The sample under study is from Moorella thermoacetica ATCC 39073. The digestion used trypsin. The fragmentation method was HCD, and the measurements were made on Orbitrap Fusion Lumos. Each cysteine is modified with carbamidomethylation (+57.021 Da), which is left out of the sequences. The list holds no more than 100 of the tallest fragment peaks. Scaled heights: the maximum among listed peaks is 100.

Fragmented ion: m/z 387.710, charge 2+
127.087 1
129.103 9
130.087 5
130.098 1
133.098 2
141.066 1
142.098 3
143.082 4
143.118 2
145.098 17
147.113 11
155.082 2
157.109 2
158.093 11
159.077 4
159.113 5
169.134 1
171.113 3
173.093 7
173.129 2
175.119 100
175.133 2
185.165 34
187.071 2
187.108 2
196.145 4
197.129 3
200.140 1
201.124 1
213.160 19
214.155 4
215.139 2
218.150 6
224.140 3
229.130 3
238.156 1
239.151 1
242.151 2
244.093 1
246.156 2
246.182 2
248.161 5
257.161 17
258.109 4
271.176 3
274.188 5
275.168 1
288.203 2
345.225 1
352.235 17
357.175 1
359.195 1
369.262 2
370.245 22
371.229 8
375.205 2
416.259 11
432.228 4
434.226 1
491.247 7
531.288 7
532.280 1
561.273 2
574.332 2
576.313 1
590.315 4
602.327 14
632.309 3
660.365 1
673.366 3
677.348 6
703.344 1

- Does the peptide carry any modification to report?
  None.

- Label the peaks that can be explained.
  - a2, 145.098
- b2-H2O, 155.082
- y1-H2O, 157.109
- y1-NH3, 158.093
- b2, 173.093
- y1, 175.119
- y2-NH3, 229.130
- int. AVA, 242.151
- y2, 246.156
- int. AAD, 258.109
- y3, 345.225
- int. ADAV, 357.175
- y4, 416.259
- y5, 531.288
- y6, 602.327
- y7, 673.366

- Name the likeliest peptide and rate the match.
  * TAADAVAR - 0.99
Looks chimeric with: AAAEGPMK, 2+, precursor 387.69. Ions: b2 143.082, y1 147.113, y3 375.205, y4 432.228, y5 561.273, y6 632.309, y7 703.344